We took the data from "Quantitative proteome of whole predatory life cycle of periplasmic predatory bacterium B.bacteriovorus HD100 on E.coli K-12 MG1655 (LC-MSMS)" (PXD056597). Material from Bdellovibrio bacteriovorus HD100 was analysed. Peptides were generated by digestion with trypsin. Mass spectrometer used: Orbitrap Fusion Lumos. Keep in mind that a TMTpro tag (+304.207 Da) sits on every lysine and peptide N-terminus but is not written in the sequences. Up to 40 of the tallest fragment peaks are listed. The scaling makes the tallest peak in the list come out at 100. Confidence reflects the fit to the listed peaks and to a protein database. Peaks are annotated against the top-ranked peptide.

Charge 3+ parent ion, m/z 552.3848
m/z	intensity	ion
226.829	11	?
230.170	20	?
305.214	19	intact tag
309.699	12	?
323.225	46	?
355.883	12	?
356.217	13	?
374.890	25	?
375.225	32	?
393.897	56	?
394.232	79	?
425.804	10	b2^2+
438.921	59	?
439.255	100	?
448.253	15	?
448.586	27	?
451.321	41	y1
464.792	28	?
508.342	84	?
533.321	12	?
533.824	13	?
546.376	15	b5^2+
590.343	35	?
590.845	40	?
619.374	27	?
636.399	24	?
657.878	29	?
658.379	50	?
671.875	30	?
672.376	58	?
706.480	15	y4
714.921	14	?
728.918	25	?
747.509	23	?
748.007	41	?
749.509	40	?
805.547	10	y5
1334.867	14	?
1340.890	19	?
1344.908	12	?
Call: KIVAAIK (prob. 0.40); else KLVAAIK (prob. 0.40); else KLVVVGK (prob. 0.05)
Observed mass: 1654.133 Da